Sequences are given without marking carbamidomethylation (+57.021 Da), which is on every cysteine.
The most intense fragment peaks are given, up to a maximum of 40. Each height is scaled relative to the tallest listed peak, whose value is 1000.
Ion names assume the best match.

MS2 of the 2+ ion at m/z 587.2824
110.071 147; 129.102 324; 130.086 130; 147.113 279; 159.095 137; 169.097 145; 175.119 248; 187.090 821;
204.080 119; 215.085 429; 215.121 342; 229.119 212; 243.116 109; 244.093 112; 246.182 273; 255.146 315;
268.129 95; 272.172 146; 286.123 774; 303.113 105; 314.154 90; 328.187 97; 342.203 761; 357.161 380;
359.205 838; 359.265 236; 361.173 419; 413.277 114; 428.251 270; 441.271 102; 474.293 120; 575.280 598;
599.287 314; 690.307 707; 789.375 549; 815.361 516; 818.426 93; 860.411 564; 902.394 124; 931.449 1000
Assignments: no ion series assigned
Hits: no peptide assigned

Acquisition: The material is from Homo sapiens. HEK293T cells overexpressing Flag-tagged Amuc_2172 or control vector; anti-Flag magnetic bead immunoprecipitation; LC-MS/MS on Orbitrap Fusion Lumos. Conditions of this sample: strain: HEK293T; material: cells; genotype: control vector; treatment: control (empty vector); extract: anti-Flag immunoprecipitation. Peptides were produced with trypsin as the protease. Spectra from Orbitrap Fusion Lumos, fragmentation method HCD.